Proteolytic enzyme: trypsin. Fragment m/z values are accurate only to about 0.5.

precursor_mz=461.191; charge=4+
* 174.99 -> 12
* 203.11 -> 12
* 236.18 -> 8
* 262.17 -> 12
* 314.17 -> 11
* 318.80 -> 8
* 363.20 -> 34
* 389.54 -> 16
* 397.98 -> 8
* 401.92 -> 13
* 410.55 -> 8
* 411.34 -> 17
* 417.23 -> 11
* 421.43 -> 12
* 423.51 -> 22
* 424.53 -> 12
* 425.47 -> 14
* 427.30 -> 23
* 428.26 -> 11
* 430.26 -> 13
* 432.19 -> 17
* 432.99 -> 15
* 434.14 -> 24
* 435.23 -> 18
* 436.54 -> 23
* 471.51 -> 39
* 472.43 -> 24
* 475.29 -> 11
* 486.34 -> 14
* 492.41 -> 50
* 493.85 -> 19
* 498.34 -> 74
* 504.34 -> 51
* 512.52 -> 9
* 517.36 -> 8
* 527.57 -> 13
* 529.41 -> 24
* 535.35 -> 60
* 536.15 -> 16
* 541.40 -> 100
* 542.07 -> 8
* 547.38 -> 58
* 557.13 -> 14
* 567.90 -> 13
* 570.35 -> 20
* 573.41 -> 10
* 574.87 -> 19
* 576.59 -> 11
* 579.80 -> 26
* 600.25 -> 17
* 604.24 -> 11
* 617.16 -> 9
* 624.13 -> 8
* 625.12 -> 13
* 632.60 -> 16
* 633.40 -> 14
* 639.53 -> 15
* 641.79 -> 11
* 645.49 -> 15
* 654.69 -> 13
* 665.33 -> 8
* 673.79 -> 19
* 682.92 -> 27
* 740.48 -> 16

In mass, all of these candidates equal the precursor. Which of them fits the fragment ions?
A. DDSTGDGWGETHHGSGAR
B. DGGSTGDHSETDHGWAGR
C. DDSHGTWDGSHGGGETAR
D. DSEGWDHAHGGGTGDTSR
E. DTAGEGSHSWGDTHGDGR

It is D, DSEGWDHAHGGGTGDTSR.

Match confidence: near certain, 99%
Assignments: 174.99 is y1 or a2, 203.11 is b2, 262.17 is y2, 363.20 is y3, 504.34 is y15^3, 535.35 is y5, 536.15 is y5 13C, 682.92 is b14^2, 740.48 is b15^2